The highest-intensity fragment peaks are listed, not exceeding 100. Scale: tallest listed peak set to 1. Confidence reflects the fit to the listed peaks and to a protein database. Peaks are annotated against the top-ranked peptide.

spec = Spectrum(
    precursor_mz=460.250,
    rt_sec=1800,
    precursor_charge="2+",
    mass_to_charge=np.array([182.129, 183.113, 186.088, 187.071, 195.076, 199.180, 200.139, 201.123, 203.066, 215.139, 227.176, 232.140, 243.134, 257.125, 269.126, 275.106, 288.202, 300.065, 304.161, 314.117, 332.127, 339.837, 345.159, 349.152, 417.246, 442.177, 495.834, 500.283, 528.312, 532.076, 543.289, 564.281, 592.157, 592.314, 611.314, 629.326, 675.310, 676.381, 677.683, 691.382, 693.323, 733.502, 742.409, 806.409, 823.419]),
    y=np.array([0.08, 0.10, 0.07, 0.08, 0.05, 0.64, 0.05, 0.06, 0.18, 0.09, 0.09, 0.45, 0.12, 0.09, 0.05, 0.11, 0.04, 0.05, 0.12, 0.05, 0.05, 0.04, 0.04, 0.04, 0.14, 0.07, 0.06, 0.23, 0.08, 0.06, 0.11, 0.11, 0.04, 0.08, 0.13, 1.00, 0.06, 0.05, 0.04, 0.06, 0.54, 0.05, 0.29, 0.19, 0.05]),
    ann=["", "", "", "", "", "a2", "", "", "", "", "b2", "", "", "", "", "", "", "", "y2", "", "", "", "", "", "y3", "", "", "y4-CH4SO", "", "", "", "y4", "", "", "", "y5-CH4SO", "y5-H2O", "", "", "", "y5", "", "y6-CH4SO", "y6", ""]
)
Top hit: IIEM[Oxidation]IER
Probability correct: 99%
Other contenders: -
Modified residues: oxidation on M4
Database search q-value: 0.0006
Taxon: Chlorobaculum tepidum
Precursor neutral mass: 918.485 Da

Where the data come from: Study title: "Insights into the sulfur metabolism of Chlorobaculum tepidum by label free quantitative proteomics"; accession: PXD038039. Species sampled: Chlorobaculum tepidum TLS. Label-free proteomics of the green sulfur bacterium Chlorobaculum tepidum at different metabolic states: sulfur production (10 h), start (20 h) and end (40 h) of sulfur consumption after incubation. Whole cell lysates and purified extracellular sulfur globules were analysed. The sample: material: extracellular sulfur globules; time: 20 hours post incubation. Enzyme: trypsin. Ion dissociation was performed by HCD.